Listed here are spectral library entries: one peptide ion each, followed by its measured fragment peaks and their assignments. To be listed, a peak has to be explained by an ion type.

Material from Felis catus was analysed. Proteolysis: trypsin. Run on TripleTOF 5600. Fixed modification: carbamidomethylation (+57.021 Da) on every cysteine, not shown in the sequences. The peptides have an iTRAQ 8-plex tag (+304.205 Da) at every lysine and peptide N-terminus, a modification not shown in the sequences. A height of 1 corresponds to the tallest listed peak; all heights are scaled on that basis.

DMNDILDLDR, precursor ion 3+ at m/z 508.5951
peak 158.09 / 0.24 y_1-17
peak 175.12 / 0.65 y_1
peak 273.12 / 0.13 y_2-17
peak 305.21 / 0.19 cleaved tag
peak 343.16 / 0.10 internal-NDI
peak 403.23 / 0.39 y_3
peak 420.24 / 1.00 b_1
peak 518.26 / 0.16 y_4
peak 631.34 / 0.32 y_5
peak 665.32 / 0.10 b_3
peak 744.42 / 0.09 y_6
peak 780.35 / 0.33 b_4
Conf.: 99%

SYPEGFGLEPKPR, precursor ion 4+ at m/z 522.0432
peak 136.08 / 1.00 Imm-Y
peak 158.09 / 0.23 y_1-17
peak 175.12 / 0.37 y_1
peak 272.18 / 0.22 y_2
peak 284.12 / 0.27 internal-PEG
peak 305.21 / 0.33 cleaved tag
peak 392.24 / 0.70 b_1
peak 527.32 / 0.28 a_2
peak 537.30 / 0.25 b_2-18
peak 550.84 / 0.23 y_7^2
peak 555.31 / 0.43 b_2
peak 801.53 / 0.19 y_4
Conf.: 99%

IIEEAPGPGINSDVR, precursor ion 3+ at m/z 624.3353
peak 102.05 / 0.12 Imm-E
peak 155.08 / 0.17 internal-PG
peak 175.12 / 0.28 y_1
peak 243.14 / 0.10 internal-IE
peak 274.19 / 0.80 y_2
peak 309.16 / 0.13 internal-PGPG
peak 418.29 / 1.00 b_1
peak 429.23 / 0.13 y_8^2
peak 476.25 / 0.08 y_4
peak 531.38 / 0.33 b_2
peak 573.26 / 0.09 y_5-17
peak 590.29 / 0.14 y_5
peak 660.41 / 0.34 b_3
peak 703.37 / 0.10 y_6
peak 760.40 / 0.30 y_7
peak 789.48 / 0.28 b_4
peak 857.45 / 0.17 y_8
peak 860.51 / 0.19 b_5
peak 914.48 / 0.30 y_9
peak 1011.53 / 0.24 y_10
peak 1082.58 / 0.08 y_11
Conf.: 99%

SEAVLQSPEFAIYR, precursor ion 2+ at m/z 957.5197
peak 136.08 / 0.26 Imm-Y
peak 175.12 / 0.80 y_1
peak 305.22 / 0.30 cleaved tag
peak 392.25 / 0.50 b_1
peak 503.28 / 0.25 b_2-18
peak 521.28 / 0.41 b_2
peak 522.30 / 0.29 y_4
peak 592.33 / 0.32 b_3
peak 691.39 / 1.00 b_4
peak 895.46 / 0.70 y_7
peak 948.99 / 0.23 parent-17^2
peak 982.51 / 0.94 y_8
peak 1019.56 / 0.57 b_7
peak 1463.74 / 0.29 b_11
Conf.: 99%

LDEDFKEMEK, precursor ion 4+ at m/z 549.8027
peak 418.30 / 0.32 b_1
peak 451.31 / 1.00 y_1
peak 533.33 / 0.53 b_2
peak 562.36 / 0.21 y_2-18
peak 580.35 / 0.40 y_2
peak 662.37 / 0.21 b_3
peak 711.41 / 0.21 y_3
peak 777.40 / 0.81 b_4
peak 924.46 / 0.23 b_5
peak 1356.76 / 0.20 b_6
Conf.: 99%